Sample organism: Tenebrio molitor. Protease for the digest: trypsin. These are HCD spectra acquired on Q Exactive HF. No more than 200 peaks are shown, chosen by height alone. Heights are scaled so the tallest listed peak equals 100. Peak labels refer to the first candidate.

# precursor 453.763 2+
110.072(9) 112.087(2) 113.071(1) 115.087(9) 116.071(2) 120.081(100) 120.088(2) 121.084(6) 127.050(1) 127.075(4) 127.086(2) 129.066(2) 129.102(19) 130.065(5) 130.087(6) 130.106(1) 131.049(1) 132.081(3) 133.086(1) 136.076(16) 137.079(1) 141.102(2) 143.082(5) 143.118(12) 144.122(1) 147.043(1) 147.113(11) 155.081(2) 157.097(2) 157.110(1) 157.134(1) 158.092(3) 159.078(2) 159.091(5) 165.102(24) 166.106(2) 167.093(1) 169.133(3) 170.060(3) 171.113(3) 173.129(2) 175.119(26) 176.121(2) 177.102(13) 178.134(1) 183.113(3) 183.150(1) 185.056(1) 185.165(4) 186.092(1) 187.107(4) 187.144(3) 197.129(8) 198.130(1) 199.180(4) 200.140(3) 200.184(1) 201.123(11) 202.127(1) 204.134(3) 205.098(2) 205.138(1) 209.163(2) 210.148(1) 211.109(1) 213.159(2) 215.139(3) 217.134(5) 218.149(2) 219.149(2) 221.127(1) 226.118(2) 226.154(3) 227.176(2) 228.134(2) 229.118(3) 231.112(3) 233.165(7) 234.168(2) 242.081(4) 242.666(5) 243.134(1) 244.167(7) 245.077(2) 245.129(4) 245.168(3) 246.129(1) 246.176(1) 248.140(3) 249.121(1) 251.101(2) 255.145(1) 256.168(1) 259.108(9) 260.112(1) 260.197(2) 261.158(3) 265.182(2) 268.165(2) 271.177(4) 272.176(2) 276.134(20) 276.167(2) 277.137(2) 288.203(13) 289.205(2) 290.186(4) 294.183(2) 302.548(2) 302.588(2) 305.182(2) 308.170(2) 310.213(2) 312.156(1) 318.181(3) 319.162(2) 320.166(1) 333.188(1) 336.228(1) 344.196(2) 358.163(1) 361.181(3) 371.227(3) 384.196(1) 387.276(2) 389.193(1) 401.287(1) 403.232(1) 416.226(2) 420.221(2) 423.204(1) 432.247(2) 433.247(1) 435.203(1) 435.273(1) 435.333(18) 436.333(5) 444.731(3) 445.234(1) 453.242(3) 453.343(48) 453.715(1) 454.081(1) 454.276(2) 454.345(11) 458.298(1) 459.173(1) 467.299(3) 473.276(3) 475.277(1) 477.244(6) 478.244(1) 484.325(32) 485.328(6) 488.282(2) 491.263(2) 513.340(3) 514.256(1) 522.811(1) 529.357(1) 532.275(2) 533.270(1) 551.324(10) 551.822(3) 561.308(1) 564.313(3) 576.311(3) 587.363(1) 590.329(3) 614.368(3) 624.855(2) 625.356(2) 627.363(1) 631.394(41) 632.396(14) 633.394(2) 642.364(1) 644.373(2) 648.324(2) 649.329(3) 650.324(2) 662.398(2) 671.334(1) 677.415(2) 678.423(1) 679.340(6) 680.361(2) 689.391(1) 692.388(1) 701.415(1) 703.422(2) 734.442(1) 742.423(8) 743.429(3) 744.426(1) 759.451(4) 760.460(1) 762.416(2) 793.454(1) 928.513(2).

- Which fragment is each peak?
  - y1 +R, 175.12
- y2 +I, 288.20
- y3 +V, 387.28
- y4 +P, 484.33
- y4^2, 242.67
- y5 +F, 631.39
- y6 +Q, 759.45
- b2 +FQ, 276.13
- b3 +F, 423.20
- y1-H2O, 157.11
- y1-NH3, 158.09
- y2-NH3, 271.18
- y4-NH3, 467.30
- y5-NH3, 614.37
- y6-NH3, 742.42
- b2-NH3, 259.11
- a2, 248.14
- internal PV-CO, 169.13
- internal VI-CO, 185.17
- internal PV, 197.13
- internal VI, 213.16
- internal FP-CO, 217.13
- internal FP, 245.13
- internal PVI, 310.21
- internal FPV, 344.20
- Imm-R-NH3, 112.09
- Imm-F, 120.08
- Imm-F M+1, 121.08
- y1 M+1, 176.12
- internal PV M+1, 198.13
- internal FP M+1, 246.13
- b2-NH3 M+1, 260.11
- b2 M+1, 277.14
- y2 M+1, 289.21
- y4 M+1, 485.33
- y5 M+1, 632.40
- y5 M+2, 633.39
- y6-NH3 M+1, 743.43
- y6 M+1, 760.46

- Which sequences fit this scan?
  * FQFPVIR (confident)